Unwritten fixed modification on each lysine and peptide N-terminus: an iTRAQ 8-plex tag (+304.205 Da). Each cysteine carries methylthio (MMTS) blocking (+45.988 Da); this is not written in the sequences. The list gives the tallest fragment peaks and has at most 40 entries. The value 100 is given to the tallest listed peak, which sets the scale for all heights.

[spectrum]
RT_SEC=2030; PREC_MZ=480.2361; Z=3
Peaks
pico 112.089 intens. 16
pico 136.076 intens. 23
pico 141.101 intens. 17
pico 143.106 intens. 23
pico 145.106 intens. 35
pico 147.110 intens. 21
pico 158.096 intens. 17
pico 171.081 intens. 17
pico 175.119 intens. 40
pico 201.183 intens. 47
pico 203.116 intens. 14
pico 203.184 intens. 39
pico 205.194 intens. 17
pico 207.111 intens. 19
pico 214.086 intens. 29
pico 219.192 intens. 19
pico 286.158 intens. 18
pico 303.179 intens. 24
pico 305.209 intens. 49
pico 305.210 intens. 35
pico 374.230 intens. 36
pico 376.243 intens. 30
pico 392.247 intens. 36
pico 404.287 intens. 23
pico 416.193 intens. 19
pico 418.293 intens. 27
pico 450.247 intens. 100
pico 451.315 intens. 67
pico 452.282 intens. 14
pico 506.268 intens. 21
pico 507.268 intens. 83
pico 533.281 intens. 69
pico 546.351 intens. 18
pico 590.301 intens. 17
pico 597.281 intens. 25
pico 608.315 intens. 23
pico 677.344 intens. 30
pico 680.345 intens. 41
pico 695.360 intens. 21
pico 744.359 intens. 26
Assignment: SDTSFM(ox)FQR (0.99)
Modified residues: oxidation on M6; Monoisotopic mass: 1437.6865 Da; Share of listed intensity explained: 44%; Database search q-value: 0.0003; Protein's organism: Homo sapiens; Measured neutral mass: 1437.686 Da
Peak labels: y1 (175.119), y2 (303.179), tag ion (305.210), b1 (392.247), y6 2+ (416.193), y3 (450.247), b2 (507.268), y4-CH4SO (533.281), b3-H2O (590.301), y4 (597.281), b3 (608.315), b4-H2O (677.344), b4 (695.360), y5 (744.359)

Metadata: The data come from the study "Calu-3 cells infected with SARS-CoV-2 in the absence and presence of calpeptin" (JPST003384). Sample source (organism): Homo sapiens. The sample: strain: Calu-3; material: cells. The proteins had been digested by trypsin. Note that the instrument was TripleTOF 5600.